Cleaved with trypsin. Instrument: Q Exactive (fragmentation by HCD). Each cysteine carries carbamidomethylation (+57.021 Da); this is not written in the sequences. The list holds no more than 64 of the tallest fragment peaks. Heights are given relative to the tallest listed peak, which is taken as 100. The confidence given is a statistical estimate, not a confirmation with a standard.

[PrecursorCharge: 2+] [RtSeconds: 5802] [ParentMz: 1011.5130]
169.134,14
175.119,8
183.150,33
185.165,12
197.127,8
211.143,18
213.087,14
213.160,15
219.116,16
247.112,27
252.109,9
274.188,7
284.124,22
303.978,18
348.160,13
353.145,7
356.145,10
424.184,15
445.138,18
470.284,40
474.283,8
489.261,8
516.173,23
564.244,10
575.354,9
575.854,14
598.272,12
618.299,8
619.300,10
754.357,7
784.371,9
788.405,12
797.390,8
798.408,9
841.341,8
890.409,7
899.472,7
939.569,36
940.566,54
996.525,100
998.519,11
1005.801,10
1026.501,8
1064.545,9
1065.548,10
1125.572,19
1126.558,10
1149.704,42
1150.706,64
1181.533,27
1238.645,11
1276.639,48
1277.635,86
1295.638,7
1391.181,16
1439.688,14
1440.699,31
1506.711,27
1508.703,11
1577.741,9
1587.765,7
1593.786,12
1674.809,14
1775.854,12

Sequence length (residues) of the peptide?
The peptide has 17 residues.

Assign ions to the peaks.
y1 +R 175.119; y3 +WL 474.283; y7 899.472; y8 +P 996.525; y9 +E 1125.572; y10 +L 1238.645; y13 +PEE 1593.786; y13²⁺ 797.390; b2 +VI 213.160; b7 784.371; b9 +LE 1026.501; a2 185.165

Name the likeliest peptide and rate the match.
VITDPEELEPPNVDWLR
Confidence in the match: confident

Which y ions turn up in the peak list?
y1, y3, y7, y8, y9, y10 and y13.